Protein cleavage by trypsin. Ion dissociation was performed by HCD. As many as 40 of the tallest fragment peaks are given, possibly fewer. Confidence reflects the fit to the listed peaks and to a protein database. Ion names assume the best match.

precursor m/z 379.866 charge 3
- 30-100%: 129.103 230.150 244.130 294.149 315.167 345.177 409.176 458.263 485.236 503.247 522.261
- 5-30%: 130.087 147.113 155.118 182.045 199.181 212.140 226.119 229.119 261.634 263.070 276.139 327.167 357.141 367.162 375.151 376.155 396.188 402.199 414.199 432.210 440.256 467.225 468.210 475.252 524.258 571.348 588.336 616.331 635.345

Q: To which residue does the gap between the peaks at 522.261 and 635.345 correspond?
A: The observed gap, 113.084, agrees with the residue mass of leucine or isoleucine (L/I), 113.084.

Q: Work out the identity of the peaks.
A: y1 = 147.11, y2 = 294.15, y3 = 409.18, y4 = 522.26, y4^2+ = 261.63, y5 = 635.35, b2 = 244.13, b3 = 345.18, b4 = 432.21, b5 = 503.25, b6 = 616.33, y1-H2O = 129.10, y1-NH3 = 130.09, y2-CH4SO = 230.15, y2-H2O = 276.14, y4-CH4SO = 458.26, y5-CH4SO = 571.35, b2-H2O = 226.12, b3-H2O = 327.17, b4-H2O = 414.20, b5-H2O = 485.24, a5 = 475.25, a6 = 588.34, int LD = 229.12, int DM[Oxidation] = 263.07, int DTSA = 375.15, int LDM[Oxidation] = 376.16

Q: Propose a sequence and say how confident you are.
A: KDTSAILDM[Oxidation]K
Probability: 0.99

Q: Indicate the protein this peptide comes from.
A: Diphthine methyltransferase (DPH7, Q9BTV6), residues 86 to 95.

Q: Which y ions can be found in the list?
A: y1, y2, y3, y4 and y5.